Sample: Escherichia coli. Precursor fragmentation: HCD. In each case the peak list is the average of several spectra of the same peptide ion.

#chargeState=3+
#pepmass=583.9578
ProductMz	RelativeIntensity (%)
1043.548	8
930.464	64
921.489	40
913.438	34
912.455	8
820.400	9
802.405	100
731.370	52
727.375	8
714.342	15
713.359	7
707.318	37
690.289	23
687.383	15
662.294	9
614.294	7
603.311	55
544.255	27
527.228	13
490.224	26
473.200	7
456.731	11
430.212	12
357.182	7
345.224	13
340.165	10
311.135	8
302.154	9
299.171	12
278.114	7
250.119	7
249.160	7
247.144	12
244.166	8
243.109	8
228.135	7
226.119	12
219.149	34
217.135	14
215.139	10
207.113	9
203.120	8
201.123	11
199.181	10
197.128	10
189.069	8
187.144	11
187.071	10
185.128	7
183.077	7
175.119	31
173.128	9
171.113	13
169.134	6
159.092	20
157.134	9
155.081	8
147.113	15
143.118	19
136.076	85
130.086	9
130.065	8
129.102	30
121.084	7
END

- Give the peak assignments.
  y4 490.224, y5 603.311, y6 731.370, y7 802.405, y8 930.464, y9 1043.548, b2 189.069, b3 302.154, b4 430.212, b5 544.255, b6 707.318, b7 820.400, y2-H2O 187.071, y4-NH3 473.200, y6-H2O 713.359, y6-NH3 714.342, y6-H2O^2 357.182, y8-H2O 912.455, y8-NH3 913.438, y8-H2O^2 456.731, b5-NH3 527.228, b6-NH3 690.289, internal-GL-CO 143.118, internal-GL 171.113, internal-QN 243.109, internal-NY-CO 250.119, internal-NY 278.114, internal-GLQ 299.171, imm. Y 136.076

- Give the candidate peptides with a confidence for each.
  1) MGLQNYLQAQIREEG: 0.99

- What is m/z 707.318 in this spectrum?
  The annotation at m/z 707.318 is b6, which stands for the first 6 residues (MGLQNY), charge 1+.

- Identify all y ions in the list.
  y4, y5, y6, y7, y8 and y9.